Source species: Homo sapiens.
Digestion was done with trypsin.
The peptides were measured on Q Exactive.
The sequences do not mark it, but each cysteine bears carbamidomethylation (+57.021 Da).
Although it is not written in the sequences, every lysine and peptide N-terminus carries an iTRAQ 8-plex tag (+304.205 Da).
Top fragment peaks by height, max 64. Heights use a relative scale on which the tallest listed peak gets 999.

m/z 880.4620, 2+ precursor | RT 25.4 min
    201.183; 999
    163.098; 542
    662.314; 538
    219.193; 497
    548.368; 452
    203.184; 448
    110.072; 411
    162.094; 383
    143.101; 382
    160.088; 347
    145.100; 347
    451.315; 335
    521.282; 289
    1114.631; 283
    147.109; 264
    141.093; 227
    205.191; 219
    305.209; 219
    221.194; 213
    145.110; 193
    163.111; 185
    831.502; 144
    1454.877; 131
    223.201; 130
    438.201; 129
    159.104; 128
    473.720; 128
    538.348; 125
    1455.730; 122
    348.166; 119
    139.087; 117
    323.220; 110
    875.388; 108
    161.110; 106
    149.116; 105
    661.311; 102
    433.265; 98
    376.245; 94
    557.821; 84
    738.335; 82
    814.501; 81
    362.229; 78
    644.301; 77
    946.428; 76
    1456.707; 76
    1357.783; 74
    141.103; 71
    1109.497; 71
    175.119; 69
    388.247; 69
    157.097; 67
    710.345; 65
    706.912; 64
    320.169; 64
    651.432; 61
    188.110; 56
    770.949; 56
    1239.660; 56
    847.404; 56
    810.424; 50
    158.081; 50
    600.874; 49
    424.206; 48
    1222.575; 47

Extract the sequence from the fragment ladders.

A neutral mass of 1758.909 Da follows from the precursor at m/z 880.4620 with charge 2+.

y-ion series, C-terminus onward, starting at 19.018 (water plus a proton):
y1 451.315: +432.297 = K(+304.21)
y2 538.348: +87.033 = S
y3 651.432: +113.084 = L/I
y4 814.501: +163.069 = Y
y? 1239.660: +425.159 = a gap that this step does not resolve
Final y -> MH+: 520.26 = a gap that this step does not resolve

b-ion series, N-terminus onward, starting at 1.007 (a proton):
b2 521.282: +520.275 = a gap consistent with D + T, or E + S, after taking off the terminal +304.21
b4 738.335: +217.053 = a gap consistent with C(+57.02) + G
b5 875.388: +137.053 = H
b6 946.428: +71.040 = A
b7 1109.497: +163.069 = Y
b8 1222.575: +113.078 = L/I
Last b ion to MH+ minus water: 519.33 = a gap consistent with K(+304.21) + S

What the steps support is [gap 520.275][gap 217.053]HAYLSK; they leave the rest open. Each L may be isoleucine.

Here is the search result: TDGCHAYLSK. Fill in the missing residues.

520.275 Da is [iTRAQ8plex]-TD, whose residues add up to 520.280.
217.053 Da is GC[Carbamidomethyl], whose residues add up to 217.052.
The peptide's calculated mass is 1758.918 Da.

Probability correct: 0.99
Identified fragments:
ion	m/z
y1	451.32
y2	538.35
y3	651.43
y4	814.50
y8	1239.66
b2	521.28
b4	738.34
b5	875.39
b5(2+)	438.20
b6	946.43
b6(2+)	473.72
b7	1109.50
b8	1222.58
a4	710.35
a5	847.40
Imm-H	110.07
tag ion	305.21